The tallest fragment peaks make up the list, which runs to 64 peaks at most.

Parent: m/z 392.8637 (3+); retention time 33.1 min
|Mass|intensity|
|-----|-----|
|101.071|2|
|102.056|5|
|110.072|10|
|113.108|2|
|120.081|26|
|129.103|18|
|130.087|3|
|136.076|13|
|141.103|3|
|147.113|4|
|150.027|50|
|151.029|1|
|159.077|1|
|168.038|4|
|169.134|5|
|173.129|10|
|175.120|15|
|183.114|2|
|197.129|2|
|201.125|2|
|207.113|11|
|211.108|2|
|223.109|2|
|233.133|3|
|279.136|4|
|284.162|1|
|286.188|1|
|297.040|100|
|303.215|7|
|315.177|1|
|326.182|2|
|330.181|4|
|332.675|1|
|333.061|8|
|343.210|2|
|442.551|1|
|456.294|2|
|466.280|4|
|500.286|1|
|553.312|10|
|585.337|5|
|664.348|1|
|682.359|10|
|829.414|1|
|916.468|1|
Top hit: M(ox)LSFESYKR
Probability correct: 99%
Mods: oxidation on M1
Formula: C52H81N13O16S
Monoisotopic mass: 1175.5645 Da
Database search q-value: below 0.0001
Measured neutral mass: 1175.569 Da
Order taken from the database: M1-F4
Marked peaks: E immonium at 102.06; F immonium at 120.08; Y immonium at 136.08; y1 at 175.12; b2-64 at 197.13; a2 at 233.13; b3-64 at 284.16; y2-17 at 286.19; y2 at 303.22; y5-18(2+) at 332.68; y3 at 466.28; y4 at 553.31; y5-18 at 664.35; y5 at 682.36

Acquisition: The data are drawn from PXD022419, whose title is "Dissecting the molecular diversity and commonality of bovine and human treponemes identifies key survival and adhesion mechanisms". Recorded for this sample: material: cell pellet. Proteins were proteolysed with trypsin. The experiment used Q Exactive as its mass spectrometer.